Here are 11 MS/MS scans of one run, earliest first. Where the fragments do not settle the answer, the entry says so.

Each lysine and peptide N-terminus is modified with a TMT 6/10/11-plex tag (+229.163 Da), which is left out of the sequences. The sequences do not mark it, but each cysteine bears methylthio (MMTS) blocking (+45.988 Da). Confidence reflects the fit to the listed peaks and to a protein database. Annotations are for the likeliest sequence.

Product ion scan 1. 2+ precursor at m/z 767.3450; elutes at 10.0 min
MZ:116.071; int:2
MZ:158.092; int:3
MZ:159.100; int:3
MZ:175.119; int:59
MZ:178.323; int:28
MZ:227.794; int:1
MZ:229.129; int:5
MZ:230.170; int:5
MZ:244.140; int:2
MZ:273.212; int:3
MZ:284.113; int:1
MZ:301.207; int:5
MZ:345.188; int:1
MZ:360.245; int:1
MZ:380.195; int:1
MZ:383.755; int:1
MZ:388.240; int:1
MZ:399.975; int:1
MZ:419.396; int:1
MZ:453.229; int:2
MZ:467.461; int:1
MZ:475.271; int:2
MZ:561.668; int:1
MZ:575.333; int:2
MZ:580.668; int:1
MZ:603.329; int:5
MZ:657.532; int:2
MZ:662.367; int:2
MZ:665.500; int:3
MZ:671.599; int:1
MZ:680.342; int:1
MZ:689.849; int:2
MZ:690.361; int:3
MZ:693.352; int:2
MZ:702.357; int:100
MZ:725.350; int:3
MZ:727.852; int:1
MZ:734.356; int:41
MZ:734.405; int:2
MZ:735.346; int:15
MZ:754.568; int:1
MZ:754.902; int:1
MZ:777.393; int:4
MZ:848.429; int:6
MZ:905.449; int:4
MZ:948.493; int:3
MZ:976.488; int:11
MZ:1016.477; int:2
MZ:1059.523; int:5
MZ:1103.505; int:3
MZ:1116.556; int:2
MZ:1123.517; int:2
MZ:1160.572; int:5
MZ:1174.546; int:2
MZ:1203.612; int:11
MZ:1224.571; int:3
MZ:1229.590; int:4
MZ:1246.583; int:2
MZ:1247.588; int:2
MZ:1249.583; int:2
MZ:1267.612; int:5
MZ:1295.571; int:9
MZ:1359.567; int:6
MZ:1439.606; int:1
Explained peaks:
y(1) +R	175.119
b(1) +A	301.207
b(2) +S	388.240
b(3) +S	475.271
b(4) +Q	603.329
b(5) +S	690.361
b(6) +S	777.393
b(7) +A	848.429
b(8) +G	905.449
b(9) +A	976.488
y(1)-NH3	158.092
a(1)	273.212
a(2)	360.245
a(4)	575.333
a(5)	662.367
a(9)	948.493
cleaved tag	230.170
Top hit: ASSQSSAGAMTCR as its M+2 isotope (99%)
Theoretical neutral mass: 1530.6792 Da
Cleavages seen: 10 of 12
Observed mass: 1532.675 Da (M+2 peak)
Order taken from the database: M10-C12

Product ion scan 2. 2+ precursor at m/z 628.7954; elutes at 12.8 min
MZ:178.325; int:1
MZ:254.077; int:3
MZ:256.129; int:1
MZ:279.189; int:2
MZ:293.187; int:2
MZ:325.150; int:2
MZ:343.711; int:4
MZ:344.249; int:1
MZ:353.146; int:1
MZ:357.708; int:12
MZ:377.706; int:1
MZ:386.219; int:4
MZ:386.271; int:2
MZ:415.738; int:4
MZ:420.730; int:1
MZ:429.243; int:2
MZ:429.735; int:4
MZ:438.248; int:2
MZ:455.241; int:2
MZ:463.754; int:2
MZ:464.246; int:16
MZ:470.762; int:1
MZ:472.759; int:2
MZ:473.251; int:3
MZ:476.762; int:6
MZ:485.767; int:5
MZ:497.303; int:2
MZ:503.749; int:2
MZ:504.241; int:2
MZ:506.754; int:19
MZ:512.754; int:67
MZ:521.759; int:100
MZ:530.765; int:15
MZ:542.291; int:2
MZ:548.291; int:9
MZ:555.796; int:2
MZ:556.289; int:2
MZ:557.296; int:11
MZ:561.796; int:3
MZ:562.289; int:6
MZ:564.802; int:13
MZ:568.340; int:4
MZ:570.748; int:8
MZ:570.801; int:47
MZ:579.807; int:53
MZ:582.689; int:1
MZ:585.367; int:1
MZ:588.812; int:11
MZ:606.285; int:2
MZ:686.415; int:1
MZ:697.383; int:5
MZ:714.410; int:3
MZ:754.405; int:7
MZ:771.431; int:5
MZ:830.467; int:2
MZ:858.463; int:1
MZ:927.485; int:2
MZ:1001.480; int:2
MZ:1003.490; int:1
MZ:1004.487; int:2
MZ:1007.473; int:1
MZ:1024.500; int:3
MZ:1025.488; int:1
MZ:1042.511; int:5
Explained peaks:
b(1) +R	386.271
b(4) +AGA	585.367
b(5) +E	714.410
b(5)^2	357.708
b(6) +G	771.431
b(6)^2	386.219
b(7) +S	858.463
b(7)^2	429.735
b(3)-NH3	497.303
b(4)-NH3	568.340
b(5)-NH3	697.383
b(6)-NH3	754.405
b(6)-NH3^2	377.706
b(7)-H2O^2	420.730
b(8)-H3PO4	927.485
b(8)-H3PO4^2	464.246
a(5)	686.415
a(7)	830.467
precursor-H3PO4^2	579.807
Top hit: RAGAEGSS(+79.97)NV (95%)
Theoretical neutral mass: 1255.5761 Da
Cleavages seen: 5 of 9
Observed mass: 1255.576 Da
Order taken from the database: A2-A4, S8-V10

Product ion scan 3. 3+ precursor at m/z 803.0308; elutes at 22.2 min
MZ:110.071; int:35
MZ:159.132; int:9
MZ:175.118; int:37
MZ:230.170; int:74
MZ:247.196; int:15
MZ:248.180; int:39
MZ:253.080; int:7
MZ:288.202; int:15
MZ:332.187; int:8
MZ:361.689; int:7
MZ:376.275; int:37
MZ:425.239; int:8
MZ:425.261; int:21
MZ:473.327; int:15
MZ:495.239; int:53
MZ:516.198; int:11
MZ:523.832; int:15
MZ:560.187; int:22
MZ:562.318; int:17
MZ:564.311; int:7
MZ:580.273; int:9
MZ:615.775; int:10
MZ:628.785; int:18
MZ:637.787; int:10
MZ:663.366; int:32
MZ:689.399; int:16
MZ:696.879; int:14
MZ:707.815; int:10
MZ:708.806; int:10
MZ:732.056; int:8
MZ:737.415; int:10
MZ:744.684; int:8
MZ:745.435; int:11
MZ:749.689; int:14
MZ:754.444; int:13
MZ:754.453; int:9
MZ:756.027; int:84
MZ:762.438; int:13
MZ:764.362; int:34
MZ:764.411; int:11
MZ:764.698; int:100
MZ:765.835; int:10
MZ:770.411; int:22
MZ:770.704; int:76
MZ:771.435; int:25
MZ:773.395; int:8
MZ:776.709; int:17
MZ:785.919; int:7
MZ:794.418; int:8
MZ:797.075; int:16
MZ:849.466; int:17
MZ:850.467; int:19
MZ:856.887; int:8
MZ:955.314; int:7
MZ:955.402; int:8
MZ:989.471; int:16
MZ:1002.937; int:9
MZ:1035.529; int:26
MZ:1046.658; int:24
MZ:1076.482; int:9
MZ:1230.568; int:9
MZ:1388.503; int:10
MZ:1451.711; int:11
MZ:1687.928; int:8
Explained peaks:
y(1) +R	175.118
y(2) +I	288.202
y(3) +H	425.261
y(4) +H	562.318
y(5) +T	663.366
y(5)^2	332.187
y(6) +V	762.438
y(7) +S	849.466
y(7)^2	425.239
y(9) +GE	1035.529
b(4)	773.395
b(8)-H3PO4^2	580.273
b(9)-H3PO4^2	637.787
immonium H	110.071
cleaved tag	230.170
Top hit: REEQ(+0.98)T(+79.97)DTSDGESVTHHIR (90%)
Theoretical neutral mass: 2406.0652 Da
Cleavages seen: 9 of 17
Observed mass: 2406.071 Da
Order taken from the database: R1-Q4, T5-D9, G10-E11

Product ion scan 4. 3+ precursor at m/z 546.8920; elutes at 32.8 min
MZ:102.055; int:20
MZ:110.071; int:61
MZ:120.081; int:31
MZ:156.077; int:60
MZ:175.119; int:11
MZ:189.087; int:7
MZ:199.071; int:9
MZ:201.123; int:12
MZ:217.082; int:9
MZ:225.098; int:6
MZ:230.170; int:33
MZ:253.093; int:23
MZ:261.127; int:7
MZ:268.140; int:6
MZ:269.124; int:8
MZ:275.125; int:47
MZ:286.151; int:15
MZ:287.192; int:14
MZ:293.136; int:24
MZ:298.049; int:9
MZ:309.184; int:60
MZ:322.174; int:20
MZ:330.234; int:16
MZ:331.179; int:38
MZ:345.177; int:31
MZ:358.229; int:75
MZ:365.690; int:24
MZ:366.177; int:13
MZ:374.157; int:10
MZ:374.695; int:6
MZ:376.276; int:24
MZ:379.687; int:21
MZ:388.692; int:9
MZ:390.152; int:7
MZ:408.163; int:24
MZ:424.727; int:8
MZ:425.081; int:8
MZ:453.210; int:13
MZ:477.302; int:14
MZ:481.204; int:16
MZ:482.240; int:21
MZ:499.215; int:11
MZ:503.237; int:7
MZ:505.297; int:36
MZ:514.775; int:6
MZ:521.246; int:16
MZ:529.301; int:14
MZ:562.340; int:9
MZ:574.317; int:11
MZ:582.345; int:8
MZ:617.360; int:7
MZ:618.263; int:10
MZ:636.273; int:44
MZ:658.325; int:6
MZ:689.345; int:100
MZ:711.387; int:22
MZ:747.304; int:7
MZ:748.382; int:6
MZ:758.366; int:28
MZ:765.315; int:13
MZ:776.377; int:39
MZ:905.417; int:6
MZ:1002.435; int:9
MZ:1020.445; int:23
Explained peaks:
y(1) +H	156.077
y(2) +H	293.136
y(3) +D	408.163
y(4) +I	521.246
y(4)^2	261.127
y(5) +D	636.273
y(6) +E	765.315
b(1) +G	287.192
b(2) +A	358.229
b(3) +F	505.297
y(2)-H2O	275.125
y(3)-H2O	390.152
y(4)-H2O	503.237
y(5)-H2O	618.263
y(6)-H2O	747.304
y(6)-H2O^2	374.157
b(4)-H3PO4	574.317
b(5)-H3PO4	689.345
b(6)-H3PO4	776.377
b(7)-H3PO4	905.417
b(8)-H3PO4	1020.445
a(2)	330.234
a(3)	477.302
int SE-CO	189.087
int SE-H2O	199.071
int SE	217.082
int DH-CO	225.098
int DH	253.093
int IDH	366.177
int DIDH	481.204
immonium E	102.055
immonium H	110.071
immonium F	120.081
cleaved tag	230.170
Top hit: GAFS(+79.97)DSEDIDHH (65%); GAFSDS(+79.97)EDIDHH (35%)
Observed mass: 1637.654 Da

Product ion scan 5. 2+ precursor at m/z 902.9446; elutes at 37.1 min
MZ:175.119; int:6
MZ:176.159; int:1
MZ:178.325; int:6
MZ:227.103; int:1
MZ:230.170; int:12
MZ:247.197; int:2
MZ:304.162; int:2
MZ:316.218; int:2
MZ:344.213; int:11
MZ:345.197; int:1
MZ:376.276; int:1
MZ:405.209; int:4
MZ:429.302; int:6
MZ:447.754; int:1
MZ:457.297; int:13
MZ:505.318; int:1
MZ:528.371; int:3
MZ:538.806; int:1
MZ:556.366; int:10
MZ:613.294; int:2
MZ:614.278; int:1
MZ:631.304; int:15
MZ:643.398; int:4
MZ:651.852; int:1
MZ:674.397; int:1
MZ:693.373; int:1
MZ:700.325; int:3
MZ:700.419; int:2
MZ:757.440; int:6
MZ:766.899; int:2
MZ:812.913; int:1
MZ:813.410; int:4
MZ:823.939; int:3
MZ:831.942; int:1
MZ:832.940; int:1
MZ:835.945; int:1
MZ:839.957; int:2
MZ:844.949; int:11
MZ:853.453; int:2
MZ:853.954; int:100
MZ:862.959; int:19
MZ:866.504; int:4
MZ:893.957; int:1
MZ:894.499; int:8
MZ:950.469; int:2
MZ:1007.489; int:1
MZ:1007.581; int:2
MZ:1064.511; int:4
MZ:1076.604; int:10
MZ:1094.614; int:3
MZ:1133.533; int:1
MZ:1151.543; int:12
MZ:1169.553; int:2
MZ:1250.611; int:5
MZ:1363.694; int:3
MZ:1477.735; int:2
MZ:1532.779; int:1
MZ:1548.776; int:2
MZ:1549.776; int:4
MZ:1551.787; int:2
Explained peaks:
y(1) +R	175.119
y(2) +E	304.162
b(1) +N	344.213
b(2) +L	457.297
b(3) +V	556.366
b(4) +S	643.398
b(5) +G	700.419
b(6) +G	757.440
b(7) +H	894.499
b(7)^2	447.754
b(8) +L	1007.581
b(9) +S	1094.614
y(5)-H3PO4	613.294
y(6)-H3PO4	700.325
y(7)-H3PO4	813.410
y(8)-H3PO4	950.469
y(9)-H3PO4	1007.489
y(10)-H3PO4	1064.511
y(11)-H3PO4	1151.543
y(12)-H3PO4	1250.611
y(13)-H3PO4	1363.694
b(9)-H2O	1076.604
b(9)-H2O^2	538.806
b(11)-H2O^2	651.852
b(13)-H3PO4	1532.779
b(13)-H3PO4^2	766.899
a(1)	316.218
a(2)	429.302
a(3)	528.371
a(7)	866.504
precursor-H3PO4^2	853.954
int PQ(+0.98)	227.103
cleaved tag	230.170
Top hit: NLVSGGHLSPQ(+0.98)T(+79.97)ER (90%)
Theoretical neutral mass: 1803.8719 Da
Cleavages seen: 11 of 13
Observed mass: 1803.875 Da
Order taken from the database: P10-T12

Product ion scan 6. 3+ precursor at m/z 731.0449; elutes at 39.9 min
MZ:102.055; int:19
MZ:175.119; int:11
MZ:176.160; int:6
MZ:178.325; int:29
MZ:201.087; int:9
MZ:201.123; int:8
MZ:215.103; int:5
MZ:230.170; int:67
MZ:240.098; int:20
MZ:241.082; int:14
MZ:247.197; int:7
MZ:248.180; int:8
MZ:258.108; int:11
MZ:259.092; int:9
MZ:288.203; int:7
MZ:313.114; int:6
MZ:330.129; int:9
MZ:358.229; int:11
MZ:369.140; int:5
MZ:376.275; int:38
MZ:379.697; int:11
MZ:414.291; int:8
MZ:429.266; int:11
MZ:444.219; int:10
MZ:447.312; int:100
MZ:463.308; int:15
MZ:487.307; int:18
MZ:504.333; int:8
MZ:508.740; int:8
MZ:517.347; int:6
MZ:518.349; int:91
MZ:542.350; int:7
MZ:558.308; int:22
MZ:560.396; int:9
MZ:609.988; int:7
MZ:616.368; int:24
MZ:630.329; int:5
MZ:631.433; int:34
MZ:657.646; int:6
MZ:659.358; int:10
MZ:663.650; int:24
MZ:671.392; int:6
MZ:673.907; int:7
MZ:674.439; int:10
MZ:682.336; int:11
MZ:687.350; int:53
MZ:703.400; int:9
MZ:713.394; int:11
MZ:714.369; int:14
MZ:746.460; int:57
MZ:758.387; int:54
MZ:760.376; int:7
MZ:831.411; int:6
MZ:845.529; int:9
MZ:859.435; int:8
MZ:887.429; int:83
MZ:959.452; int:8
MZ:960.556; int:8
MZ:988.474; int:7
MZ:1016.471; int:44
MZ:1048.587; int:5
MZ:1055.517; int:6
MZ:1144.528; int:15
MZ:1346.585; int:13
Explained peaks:
y(1) +K	376.275
y(2) +A	447.312
b(1) +Q	358.229
b(2) +A	429.266
b(3) +E	558.308
b(4) +E	687.350
b(5) +A	758.387
b(6) +E	887.429
b(7) +E	1016.471
b(8) +Q	1144.528
y(3)-NH3	616.368
a(4)	659.358
a(6)	859.435
a(7)	988.474
int AEE	330.129
immonium E	102.055
cleaved tag	230.170
Top hit: QAEEAEEQSNVNWAK (75%)
Observed mass: 2190.113 Da

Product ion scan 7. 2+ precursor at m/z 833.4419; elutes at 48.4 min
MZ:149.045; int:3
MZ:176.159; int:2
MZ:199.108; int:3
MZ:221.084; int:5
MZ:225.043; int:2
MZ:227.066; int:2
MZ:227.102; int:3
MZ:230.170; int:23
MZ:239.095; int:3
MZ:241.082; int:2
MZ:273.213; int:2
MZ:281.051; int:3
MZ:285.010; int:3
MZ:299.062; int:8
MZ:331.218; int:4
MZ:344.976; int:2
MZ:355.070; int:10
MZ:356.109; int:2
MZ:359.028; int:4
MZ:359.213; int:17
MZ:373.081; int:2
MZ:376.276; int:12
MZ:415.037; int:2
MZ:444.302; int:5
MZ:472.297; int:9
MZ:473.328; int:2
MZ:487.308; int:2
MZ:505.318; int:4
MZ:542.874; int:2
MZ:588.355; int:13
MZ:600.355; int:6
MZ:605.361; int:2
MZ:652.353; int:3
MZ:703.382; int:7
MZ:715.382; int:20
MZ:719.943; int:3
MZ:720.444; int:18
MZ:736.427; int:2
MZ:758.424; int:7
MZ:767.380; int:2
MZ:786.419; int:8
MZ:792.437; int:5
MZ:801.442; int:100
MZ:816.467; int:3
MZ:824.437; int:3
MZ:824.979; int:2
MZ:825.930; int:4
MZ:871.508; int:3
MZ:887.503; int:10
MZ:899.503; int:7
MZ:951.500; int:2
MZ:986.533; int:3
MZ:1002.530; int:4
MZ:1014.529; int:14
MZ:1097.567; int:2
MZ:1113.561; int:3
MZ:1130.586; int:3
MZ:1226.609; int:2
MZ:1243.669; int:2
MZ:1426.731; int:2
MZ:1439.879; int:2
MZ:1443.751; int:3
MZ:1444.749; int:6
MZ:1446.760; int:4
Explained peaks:
y(1) +K	376.276
y(2) +E	505.318
y(3) +M(+15.99)	652.353
y(4) +D	767.380
y(6) +AI	951.500
b(1) +Q(+0.98)	359.213
b(2) +I	472.297
b(3) +Q	600.355
b(4) +D	715.382
b(5) +A	786.419
b(6) +I	899.503
b(7) +D	1014.529
y(2)-H2O	487.308
y(3)-CH4SO	588.355
y(4)-CH4SO	703.382
y(5)-CH4SO	816.467
y(6)-CH4SO	887.503
y(7)-CH4SO	1002.530
y(8)-CH4SO	1130.586
y(9)-CH4SO	1243.669
b(8)-CH4SO	1097.567
b(9)-CH4SO	1226.609
a(1)	331.218
a(2)	444.302
a(5)	758.424
a(6)	871.508
a(7)	986.533
precursor-CH4SO^2	801.442
precursor-H2O^2	824.437
cleaved tag	230.170
Top hit: Q(+0.98)IQDAIDM(+15.99)EK (99%)
Theoretical neutral mass: 1664.8697 Da
Cleavages seen: 9 of 9
Observed mass: 1664.869 Da
Order taken from the database: none

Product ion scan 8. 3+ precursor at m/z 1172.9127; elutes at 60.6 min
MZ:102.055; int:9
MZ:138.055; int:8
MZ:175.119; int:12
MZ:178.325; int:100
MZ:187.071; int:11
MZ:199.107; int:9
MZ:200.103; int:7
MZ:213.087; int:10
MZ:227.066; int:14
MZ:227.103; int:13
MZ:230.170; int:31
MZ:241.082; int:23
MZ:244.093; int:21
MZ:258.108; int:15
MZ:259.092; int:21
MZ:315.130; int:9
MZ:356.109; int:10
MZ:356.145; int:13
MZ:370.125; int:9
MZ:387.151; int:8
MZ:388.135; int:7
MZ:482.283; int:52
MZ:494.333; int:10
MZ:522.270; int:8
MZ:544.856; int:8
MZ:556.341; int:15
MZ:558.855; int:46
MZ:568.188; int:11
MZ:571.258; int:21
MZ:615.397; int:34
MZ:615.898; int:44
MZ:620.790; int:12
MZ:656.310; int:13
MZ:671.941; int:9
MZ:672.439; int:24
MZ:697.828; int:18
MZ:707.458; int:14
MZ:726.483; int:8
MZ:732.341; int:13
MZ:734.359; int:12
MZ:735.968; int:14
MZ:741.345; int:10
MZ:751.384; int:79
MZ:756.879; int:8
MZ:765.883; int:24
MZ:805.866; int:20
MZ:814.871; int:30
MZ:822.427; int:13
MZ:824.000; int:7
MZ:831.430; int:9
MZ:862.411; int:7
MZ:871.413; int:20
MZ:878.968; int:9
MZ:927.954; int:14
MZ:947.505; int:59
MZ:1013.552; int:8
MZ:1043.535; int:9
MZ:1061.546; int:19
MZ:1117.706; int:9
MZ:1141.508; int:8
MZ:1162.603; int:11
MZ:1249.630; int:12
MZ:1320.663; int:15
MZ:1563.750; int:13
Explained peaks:
y(1) +R	175.119
y(4) +GLH	482.283
y(7) +PGD	751.384
y(9) +PV	947.505
y(10) +N	1061.546
y(11) +T	1162.603
y(12) +S	1249.630
y(13) +A	1320.663
b(8)	1141.508
b(8)^2	571.258
b(9)^2 +V	620.790
b(10)^2 +A	656.310
b(13)^2 +TSE	814.871
b(14)^2 +L	871.413
b(15)^2 +L	927.954
y(7)-NH3	734.359
b(3)-H3PO4	556.341
b(8)-H3PO4	1043.535
b(8)-H3PO4^2	522.270
b(11)-H2O^2	697.828
b(12)-H2O^2	741.345
b(13)-H3PO4^2	765.883
b(13)-H2O^2	805.866
b(14)-H3PO4^2	822.427
b(14)-H2O^2	862.411
b(15)-H3PO4^2	878.968
int AD	187.071
int QA	200.103
immonium E	102.055
cleaved tag	230.170
Top hit: RTS(+79.97)AETADVATSELLVNQASTNPVPGDGLHR as its M+1 isotope (30%); RTSAET(+79.97)ADVATSELLVNQASTNPVPGDGLHR as its M+1 isotope (20%); RT(+79.97)SAETADVATSELLVNQ(+0.98)ASTNPVPGDGLHR (20%); RT(+79.97)SAETADVATSELLVN(+0.98)QASTNPVPGDGLHR (15%)
Observed mass: 3515.716 Da (M+1 peak)

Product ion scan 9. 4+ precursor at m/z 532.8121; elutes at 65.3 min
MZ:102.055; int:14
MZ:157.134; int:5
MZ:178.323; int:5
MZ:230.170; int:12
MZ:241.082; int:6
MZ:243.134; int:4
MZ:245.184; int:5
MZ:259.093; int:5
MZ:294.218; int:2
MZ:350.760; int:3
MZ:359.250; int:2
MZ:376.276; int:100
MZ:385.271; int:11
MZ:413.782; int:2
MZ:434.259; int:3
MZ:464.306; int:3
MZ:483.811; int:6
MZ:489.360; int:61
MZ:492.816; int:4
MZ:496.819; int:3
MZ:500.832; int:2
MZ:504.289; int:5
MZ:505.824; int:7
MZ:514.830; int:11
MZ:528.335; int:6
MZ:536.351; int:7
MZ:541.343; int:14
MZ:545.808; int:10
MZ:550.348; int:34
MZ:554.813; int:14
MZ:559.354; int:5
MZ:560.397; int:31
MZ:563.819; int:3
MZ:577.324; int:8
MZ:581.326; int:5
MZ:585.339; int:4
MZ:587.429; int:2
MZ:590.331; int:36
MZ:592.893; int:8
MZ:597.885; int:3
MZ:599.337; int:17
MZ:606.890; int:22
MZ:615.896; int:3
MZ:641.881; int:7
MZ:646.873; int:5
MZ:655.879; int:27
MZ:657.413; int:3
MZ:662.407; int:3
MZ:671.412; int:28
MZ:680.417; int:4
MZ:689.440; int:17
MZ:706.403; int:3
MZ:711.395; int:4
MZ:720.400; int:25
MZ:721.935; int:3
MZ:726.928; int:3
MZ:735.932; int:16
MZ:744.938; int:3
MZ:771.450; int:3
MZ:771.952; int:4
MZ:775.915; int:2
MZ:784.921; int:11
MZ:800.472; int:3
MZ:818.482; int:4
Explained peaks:
y(1) +K	376.276
y(2) +L	489.360
y(2)^2	245.184
y(3) +A	560.397
y(4) +E	689.440
y(5) +Q(+0.98)	818.482
b(1) +K	587.429
b(1)^2	294.218
b(2)^2 +I	350.760
b(3)^2 +S(+79.97)	434.259
b(6)^2 +GTT	563.819
b(7)^2 +A	599.337
b(8)^2 +L	655.879
b(9)^2 +Q(+0.98)	720.400
b(10)^2 +E	784.921
y(1)-NH3	359.250
y(5)-H2O	800.472
b(3)-H3PO4^2	385.271
b(4)-H3PO4^2	413.782
b(5)-H3PO4^2	464.306
b(5)-H2O^2	504.289
b(6)-H3PO4^2	514.830
b(6)-H2O^2	554.813
b(7)-H3PO4^2	550.348
b(7)-H2O^2	590.331
b(8)-H3PO4^2	606.890
b(8)-H2O^2	646.873
b(9)-H3PO4^2	671.412
b(9)-H2O^2	711.395
b(10)-H3PO4^2	735.932
b(10)-H2O^2	775.915
b(11)-H3PO4^2	771.450
int Q(+0.98)E-H2O	241.082
int LQ(+0.98)	243.134
int Q(+0.98)E	259.093
immonium E	102.055
cleaved tag	230.170
b(11)-H3PO4^2 isotope	771.952
Top hit: KIS(+79.97)GTTALQ(+0.98)EALK (90%)
Theoretical neutral mass: 2127.2161 Da
Cleavages seen: 10 of 12
Observed mass: 2127.219 Da
Order taken from the database: G4-T6

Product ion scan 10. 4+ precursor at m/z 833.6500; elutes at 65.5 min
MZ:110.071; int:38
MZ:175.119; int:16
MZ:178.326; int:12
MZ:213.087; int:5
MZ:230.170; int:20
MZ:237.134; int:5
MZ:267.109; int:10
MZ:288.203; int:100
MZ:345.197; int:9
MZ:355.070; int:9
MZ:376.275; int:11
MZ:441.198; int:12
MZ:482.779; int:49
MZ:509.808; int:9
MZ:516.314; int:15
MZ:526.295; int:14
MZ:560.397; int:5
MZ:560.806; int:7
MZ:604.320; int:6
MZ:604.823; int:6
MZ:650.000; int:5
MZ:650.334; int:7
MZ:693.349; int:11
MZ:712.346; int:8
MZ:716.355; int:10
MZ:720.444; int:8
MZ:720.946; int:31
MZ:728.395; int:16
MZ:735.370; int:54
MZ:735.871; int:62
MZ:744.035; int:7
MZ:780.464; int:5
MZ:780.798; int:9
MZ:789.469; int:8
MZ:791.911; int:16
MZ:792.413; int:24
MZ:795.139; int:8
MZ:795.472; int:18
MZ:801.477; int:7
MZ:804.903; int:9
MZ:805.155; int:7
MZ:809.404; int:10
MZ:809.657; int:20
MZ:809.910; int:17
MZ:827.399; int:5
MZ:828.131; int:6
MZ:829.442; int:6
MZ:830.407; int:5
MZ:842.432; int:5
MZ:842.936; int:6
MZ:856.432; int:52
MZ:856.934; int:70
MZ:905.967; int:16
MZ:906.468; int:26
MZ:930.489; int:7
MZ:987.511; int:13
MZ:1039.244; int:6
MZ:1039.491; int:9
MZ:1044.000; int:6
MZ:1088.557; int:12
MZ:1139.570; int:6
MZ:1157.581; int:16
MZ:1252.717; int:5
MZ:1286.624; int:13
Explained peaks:
y(1) +R	175.119
y(2) +I	288.203
y(4) +ID	516.314
y(6) +PN(+0.98)	728.395
y(7) +T	829.442
y(8) +T	930.489
y(9) +G	987.511
y(10) +T	1088.557
b(1) +D	345.197
b(4)^2 +KFD	482.779
b(5)^2 +S	526.295
y(11)-H2O	1157.581
y(12)-H2O	1286.624
y(13)-H2O^2	712.346
int PN(+0.98)ID	441.198
immonium H	110.071
cleaved tag	230.170
Top hit: DKFDSCSFDLEVHESTGTTPN(+0.98)IDIR (90%)
Theoretical neutral mass: 3330.5790 Da
Cleavages seen: 11 of 24
Observed mass: 3330.571 Da
Order taken from the database: K2-D4, C6-S15, P20-N21, I22-D23

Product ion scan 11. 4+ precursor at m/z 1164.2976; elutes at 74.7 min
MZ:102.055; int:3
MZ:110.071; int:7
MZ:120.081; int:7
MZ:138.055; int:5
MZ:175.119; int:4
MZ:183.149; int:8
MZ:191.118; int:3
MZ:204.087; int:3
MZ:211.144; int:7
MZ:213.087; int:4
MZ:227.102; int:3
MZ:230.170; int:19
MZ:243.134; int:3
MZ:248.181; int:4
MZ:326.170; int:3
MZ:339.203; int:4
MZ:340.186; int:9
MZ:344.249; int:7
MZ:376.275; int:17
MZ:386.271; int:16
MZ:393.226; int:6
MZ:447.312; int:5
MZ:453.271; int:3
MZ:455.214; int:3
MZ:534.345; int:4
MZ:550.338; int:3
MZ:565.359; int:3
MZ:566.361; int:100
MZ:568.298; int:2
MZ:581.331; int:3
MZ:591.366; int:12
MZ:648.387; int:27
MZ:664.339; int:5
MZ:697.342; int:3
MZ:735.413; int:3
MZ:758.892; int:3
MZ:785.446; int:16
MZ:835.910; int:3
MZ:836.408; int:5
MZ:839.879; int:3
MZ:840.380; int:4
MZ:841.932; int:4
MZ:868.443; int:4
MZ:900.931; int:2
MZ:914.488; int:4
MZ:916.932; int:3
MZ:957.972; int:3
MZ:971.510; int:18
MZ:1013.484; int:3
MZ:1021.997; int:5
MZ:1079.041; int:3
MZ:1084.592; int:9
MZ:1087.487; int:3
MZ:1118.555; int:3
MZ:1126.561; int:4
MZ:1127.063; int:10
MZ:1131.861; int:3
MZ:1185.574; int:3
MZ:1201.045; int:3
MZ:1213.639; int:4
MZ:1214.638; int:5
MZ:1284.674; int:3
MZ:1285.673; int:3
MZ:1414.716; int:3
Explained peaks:
y(1) +K	376.275
y(2) +A	447.312
y(3) +S	534.345
y(4) +G	591.366
y(5) +G	648.387
y(6) +H	785.446
y(6)^2	393.226
y(7) +E	914.488
y(8) +G	971.510
y(9) +L	1084.592
y(10) +E	1213.639
y(11) +A	1284.674
y(14)^2 +EEE	836.408
y(15)^2 +E	900.931
y(17)^2 +EL	1021.997
y(19)^2 +PL	1127.063
b(1) +R	386.271
b(3) +PT(+79.97)	664.339
b(13)^2	839.879
b(19)^2	1201.045
y(17)-NH3^2	1013.484
b(3)-H3PO4	566.361
int PL-CO	183.149
int PL	211.144
int DP	213.087
int EL	243.134
int LDP	326.170
int PLE	340.186
int PLEL	453.271
int ELDP	455.214
immonium E	102.055
immonium H	110.071
immonium F	120.081
cleaved tag	230.170
b(13)^2 isotope	840.380
y(10) isotope	1214.638
y(11) isotope	1285.673
Top hit: RPT(+79.97)PPASGNEM(+15.99)TNFAFELDPLELEEEEAELGEHGGSAK as its M+1 isotope (65%); RPTPPASGNEM(+15.99)T(+79.97)NFAFELDPLELEEEEAELGEHGGSAK as its M+1 isotope (5%)
Observed mass: 4653.161 Da (M+1 peak)

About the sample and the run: Taxonomy: Mus musculus. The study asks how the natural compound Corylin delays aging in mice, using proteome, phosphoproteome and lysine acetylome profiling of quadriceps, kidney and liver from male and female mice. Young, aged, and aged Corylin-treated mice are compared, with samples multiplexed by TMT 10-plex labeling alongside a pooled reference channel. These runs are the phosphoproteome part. Sample conditions: strain: C57BL/6J; material: quadriceps muscle; extract: TiO2 phosphopeptide enrichment (acetyl-lysine flow-through); sex: male; mixed groups: young, aged, aged + Corylin, pooled reference. Proteins were proteolysed with trypsin. The mass spectrometer was Orbitrap Fusion Lumos.